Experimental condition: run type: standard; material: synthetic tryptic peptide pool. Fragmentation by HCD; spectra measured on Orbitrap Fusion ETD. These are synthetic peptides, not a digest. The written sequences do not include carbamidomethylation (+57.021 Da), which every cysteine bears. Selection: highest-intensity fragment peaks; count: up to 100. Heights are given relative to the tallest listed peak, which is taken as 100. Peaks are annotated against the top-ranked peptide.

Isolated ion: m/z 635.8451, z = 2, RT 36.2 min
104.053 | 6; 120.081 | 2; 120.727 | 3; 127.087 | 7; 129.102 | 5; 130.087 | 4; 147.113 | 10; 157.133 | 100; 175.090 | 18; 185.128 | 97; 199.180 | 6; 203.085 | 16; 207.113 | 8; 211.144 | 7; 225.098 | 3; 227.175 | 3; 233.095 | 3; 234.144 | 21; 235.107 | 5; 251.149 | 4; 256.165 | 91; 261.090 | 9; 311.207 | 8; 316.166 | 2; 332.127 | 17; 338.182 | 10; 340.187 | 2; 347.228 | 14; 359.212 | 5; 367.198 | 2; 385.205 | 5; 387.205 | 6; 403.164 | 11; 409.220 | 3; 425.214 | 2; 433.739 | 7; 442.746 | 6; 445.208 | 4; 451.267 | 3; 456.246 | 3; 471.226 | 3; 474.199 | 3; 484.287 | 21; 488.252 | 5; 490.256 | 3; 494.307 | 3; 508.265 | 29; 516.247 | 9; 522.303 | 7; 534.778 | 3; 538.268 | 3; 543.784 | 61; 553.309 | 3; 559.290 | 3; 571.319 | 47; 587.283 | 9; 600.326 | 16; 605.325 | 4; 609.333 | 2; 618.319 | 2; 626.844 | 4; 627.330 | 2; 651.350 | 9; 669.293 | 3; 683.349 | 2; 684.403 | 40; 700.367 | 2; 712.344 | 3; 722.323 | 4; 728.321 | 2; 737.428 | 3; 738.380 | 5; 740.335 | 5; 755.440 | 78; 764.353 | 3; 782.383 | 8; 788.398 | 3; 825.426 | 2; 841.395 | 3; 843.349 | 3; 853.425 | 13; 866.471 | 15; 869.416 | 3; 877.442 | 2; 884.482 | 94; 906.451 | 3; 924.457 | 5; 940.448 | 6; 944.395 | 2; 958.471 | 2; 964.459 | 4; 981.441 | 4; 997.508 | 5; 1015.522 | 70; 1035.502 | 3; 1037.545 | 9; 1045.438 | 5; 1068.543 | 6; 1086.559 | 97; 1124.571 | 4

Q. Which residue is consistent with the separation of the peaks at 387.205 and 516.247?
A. The difference is 129.042, which corresponds to glutamate (E), residue mass 129.043.

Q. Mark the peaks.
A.
147.11	y1
234.14	y2
347.23	y3
484.29	y4
571.32	y5
684.40	y6
755.44	y7
884.48	y8
442.75	y8++
1015.52	y9
508.27	y9++
1086.56	y10
543.78	y10++
600.33	y11++
185.13	b2
256.17	b3
387.21	b4
516.25	b5
587.28	b6
700.37	b7
924.46	b9
1037.55	b10
1124.57	b11
129.10	y1-H2O
130.09	y1-NH3
553.31	y5-H2O
737.43	y7-H2O
866.47	y8-H2O
433.74	y8-H2O++
997.51	y9-H2O
1068.54	y10-H2O
534.78	y10-H2O++
906.45	b9-H2O
157.13	a2
359.21	a4
488.25	a5
559.29	a6
626.84	precursor-H2O++
627.33	precursor-NH3++
175.09	AM-CO internal
203.09	AM internal
225.10	SH internal
233.10	ME-CO internal
251.15	HL internal
261.09	ME internal
316.17	LAM internal
332.13	AME internal
338.18	LSH internal
403.16	AMEA internal
409.22	ALSH internal
425.21	SHLS internal
445.21	LAME internal
451.27	LSHL internal
104.05	imm(M)

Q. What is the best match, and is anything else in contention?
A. ALAMEALSHLSK
How sure: confident

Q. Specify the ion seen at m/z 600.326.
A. The annotation at m/z 600.326 is y11++, which stands for the last 11 residues (LAMEALSHLSK), charge 2+.

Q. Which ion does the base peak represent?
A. The peak at m/z 157.133 is a2: the first 2 residues (AL), charge 1+, minus CO.

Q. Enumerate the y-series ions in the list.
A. y1, y2, y3, y4, y5, y6, y7, y8, y9, y10 and y11.

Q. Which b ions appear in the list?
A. b2, b3, b4, b5, b6, b7, b9, b10 and b11.